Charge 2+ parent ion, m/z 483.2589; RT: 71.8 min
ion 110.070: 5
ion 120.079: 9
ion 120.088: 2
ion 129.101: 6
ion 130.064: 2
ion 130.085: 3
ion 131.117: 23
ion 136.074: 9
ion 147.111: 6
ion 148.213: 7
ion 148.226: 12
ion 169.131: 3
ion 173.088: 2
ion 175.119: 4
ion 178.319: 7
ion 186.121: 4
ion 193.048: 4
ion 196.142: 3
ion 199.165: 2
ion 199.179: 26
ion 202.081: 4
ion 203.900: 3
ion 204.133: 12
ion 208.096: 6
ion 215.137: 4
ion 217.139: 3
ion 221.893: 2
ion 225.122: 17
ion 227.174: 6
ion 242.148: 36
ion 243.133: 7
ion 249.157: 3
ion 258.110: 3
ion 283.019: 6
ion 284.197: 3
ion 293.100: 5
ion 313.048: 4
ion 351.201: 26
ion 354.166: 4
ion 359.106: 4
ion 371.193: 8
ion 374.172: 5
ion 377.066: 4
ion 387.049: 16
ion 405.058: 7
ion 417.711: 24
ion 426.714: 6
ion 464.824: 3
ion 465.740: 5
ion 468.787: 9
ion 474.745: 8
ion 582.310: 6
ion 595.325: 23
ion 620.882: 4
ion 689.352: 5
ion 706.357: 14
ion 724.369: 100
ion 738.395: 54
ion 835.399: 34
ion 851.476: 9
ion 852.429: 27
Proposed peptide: LQELMFGK [very strong, 99%]
Modifications: none
Elemental formula: C44H72N10O12S
Calculated mass: 964.5052 Da
Precursor mass error: -2.0 ppm
Share of listed intensity explained: 58%
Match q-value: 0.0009
Precursor neutral mass: 964.503 Da
Order not fixed by the main ion series: L4-M5
Peak labels:
724.369 → y6
242.148 → b2
835.399 → y7-NH3
852.429 → y7
351.201 → y3
417.711 → y7-H2O²⁺
595.325 → y5
225.122 → b2-NH3
706.357 → y6-H2O
204.133 → y2
120.079 → immonium F
371.193 → b3
474.745 → precursor-NH3²⁺
243.133 → int. EL
426.714 → y7²⁺
147.111 → y1
129.101 → y1-H2O
374.172 → int. ELM
354.166 → b3-NH3
186.121 → y2-H2O
215.137 → int. EL-CO
258.110 → int. QE
130.085 → y1-NH3

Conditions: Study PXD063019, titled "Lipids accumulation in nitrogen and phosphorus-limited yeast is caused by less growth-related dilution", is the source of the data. Species listed for the study: Yarrowia lipolytica and Rhodotorula toruloides. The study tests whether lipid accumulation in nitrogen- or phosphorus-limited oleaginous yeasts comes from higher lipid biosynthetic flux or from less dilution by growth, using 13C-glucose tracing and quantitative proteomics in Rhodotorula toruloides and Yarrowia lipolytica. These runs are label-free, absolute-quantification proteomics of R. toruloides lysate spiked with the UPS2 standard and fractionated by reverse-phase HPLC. The sample: strain: IFO0880; material: cells; method: label-free data-dependent acquisition, Orbitrap Fusion Lumos. Proteins were proteolysed with trypsin. Frag. method: HCD.